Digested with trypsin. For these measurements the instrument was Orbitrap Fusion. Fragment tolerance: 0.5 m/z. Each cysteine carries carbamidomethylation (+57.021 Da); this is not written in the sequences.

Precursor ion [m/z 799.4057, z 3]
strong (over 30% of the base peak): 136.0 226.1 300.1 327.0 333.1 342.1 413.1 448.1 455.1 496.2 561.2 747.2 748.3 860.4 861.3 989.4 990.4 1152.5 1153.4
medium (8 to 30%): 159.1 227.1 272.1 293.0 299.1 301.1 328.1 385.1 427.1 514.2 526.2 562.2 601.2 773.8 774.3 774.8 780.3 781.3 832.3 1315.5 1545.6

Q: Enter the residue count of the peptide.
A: Residue count: 21.

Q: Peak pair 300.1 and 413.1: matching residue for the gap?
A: Observed difference: 113.0. Matching residue: leucine or isoleucine (L/I). Residue mass: 113.1.

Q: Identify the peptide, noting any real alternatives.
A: IADLLTPQTGAYYEIWLDGEK, probability 99%

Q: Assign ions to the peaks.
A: {"y6": 747.2, "Y immonium": 136.0, "b3": 300.1, "y5": 561.2, "y6 13C": 748.3, "y4": 448.1, "y3": 333.1, "y7": 860.4, "b4": 413.1, "y9": 1152.5, "y8": 989.4, "y7 13C": 861.3, "W immonium": 159.1, "a3": 272.1, "b8^2+": 427.1, "a4": 385.1, "y5 13C": 562.2, "y10": 1315.5, "b5": 526.2}